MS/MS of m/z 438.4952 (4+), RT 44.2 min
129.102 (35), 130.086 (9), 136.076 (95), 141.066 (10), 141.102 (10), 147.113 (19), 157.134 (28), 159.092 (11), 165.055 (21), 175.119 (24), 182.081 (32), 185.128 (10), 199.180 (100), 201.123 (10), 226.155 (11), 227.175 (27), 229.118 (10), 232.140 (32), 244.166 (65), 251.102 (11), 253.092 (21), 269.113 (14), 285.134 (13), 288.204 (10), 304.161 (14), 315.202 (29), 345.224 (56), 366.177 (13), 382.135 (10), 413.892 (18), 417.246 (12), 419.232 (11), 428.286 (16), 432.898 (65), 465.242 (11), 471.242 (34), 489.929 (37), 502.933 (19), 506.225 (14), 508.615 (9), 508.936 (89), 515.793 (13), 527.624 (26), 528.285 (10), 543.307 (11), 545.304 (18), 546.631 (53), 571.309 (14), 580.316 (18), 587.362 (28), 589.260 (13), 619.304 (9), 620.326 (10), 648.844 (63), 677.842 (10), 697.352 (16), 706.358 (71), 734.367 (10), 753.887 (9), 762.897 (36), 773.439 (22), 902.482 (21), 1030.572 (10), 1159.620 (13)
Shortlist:
1. IILDHEKEWK[+114.0429]LGR (99%)
Chemical formula: C79H127N23O22
Monoisotopic mass: 1749.9526 Da
Precursor error: -0.5 ppm
Explained intensity: 56%
Bonds covered: 12 of 12
From protein: Arginine--tRNA ligase, cytoplasmic (Rars1, Q9D0I9)
Species: Mus musculus
Measured neutral mass: 1749.952 Da
Order taken from the database: none
Labelled peaks:
159.092 → W immonium
175.119 → y1+
199.180 → a2+
201.123 → internal LD-CO
227.175 → b2+
229.118 → internal LD
232.140 → y2+
253.092 → internal DH
345.224 → y3+
366.177 → internal LDH
382.135 → internal DHE
432.898 → y9+++
471.242 → y10+++
508.936 → y11+++
515.793 → y7++
546.631 → y12+++
571.309 → y8-H2O++
580.316 → y8++
587.362 → y4+
648.844 → y9++
697.352 → y10-H2O++
706.358 → y10++
753.887 → y11-H2O++
762.897 → y11++
773.439 → y5+
902.482 → y6+
1030.572 → y7+
1159.620 → y8+

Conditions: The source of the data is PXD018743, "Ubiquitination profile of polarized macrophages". The origin of the sample is Mus musculus. Conditions of this sample: material: macrophages; treatment: lipopolysaccharide; extract: K-ε-GG ubiquitin remnant peptide enrichment. The protein sample was treated with trypsin for digestion. Instrument: Q Exactive (fragmentation by HCD).